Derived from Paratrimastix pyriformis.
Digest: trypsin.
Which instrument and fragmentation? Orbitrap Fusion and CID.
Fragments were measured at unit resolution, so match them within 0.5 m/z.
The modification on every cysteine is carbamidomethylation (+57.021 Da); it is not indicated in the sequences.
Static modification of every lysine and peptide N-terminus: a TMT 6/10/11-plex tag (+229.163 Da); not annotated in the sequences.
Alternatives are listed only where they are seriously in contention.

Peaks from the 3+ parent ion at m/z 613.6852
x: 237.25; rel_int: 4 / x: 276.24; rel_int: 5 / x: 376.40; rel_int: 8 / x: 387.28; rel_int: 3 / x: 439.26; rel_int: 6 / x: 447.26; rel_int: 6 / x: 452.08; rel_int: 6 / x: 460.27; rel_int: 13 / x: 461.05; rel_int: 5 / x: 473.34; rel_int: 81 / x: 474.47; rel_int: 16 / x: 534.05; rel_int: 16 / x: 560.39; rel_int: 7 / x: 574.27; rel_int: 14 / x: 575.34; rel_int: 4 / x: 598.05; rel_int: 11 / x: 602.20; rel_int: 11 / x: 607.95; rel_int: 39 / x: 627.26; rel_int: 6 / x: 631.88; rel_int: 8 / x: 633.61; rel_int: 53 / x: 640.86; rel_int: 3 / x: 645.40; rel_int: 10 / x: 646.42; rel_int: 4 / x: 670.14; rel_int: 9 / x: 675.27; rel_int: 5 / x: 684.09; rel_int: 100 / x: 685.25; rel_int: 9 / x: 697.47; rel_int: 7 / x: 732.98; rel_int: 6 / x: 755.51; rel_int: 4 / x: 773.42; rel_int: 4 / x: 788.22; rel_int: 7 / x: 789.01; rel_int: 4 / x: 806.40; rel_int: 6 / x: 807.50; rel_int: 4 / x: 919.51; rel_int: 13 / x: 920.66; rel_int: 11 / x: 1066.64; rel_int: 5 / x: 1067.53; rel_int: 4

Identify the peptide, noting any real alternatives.
* SVFENLFQATPK - 0.99

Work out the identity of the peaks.
684.09	b10++
473.34	y2
633.61	b9++
607.95	prec-H2O+++
474.47	y2 13C
534.05	b7++
574.27	y8++ or y3
919.51	b6
460.27	b6++
598.05	b8++
645.40	y4
376.40	y1
806.40	b5
1066.64	b7
237.25	y2++
773.42	y5
755.51	y5-H2O
646.42	y4 13C
387.28	y5++

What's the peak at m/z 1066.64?
m/z 1066.64 is assigned as b7, that is, the first 7 residues (SVFENLF), charge 1+.

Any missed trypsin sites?
No missed cleavages.

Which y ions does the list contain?
y1, y2, y4 and y5.